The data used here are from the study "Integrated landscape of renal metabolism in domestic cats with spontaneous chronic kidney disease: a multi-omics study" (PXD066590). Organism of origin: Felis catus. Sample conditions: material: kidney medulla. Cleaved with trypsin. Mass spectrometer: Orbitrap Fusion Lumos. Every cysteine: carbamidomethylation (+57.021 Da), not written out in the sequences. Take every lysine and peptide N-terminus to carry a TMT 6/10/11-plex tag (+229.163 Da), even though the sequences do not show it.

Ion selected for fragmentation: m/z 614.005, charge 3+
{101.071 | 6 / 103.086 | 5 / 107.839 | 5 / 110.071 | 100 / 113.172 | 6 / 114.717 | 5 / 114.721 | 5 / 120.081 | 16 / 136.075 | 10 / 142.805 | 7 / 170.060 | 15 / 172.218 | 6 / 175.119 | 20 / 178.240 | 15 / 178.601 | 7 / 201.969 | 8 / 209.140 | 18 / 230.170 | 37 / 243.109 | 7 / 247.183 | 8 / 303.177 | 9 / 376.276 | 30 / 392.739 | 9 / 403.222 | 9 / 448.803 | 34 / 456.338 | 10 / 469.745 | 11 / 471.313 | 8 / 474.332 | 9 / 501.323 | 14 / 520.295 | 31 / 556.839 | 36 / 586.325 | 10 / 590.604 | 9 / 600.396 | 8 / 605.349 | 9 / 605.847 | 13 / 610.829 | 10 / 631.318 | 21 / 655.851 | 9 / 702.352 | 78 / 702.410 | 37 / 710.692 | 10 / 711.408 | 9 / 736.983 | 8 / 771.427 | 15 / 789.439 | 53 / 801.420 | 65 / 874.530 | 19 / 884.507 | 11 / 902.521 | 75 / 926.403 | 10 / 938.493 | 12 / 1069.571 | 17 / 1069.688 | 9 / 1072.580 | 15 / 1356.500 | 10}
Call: LIMDSLHVAAQEQR (confidence 0.99)
PTMs: only the fixed ones
Formula: C76[13C]4H135N22[15N]O24S
Bonds covered: 9 of 13
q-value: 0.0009
Protein's organism: Felis catus
Order taken from the database: L1-I2, M3-D4, A10-E12
What each peak is:
110.071 → imm H
702.352 → y(6)+
902.521 → b(6)+
801.420 → y(7)+
789.439 → b(5)+
230.170 → tag ion
702.410 → b(4)+
520.295 → b(7)++
631.318 → y(5)+
175.119 → y(1)+
874.530 → a(6)+
771.427 → b(5)-H2O+
605.847 → b(9)++ 13C
938.493 → y(8)+
884.507 → b(6)-H2O+
469.745 → y(8)++
456.338 → b(2)+
605.349 → b(9)++
303.177 → y(2)+
101.071 → imm Q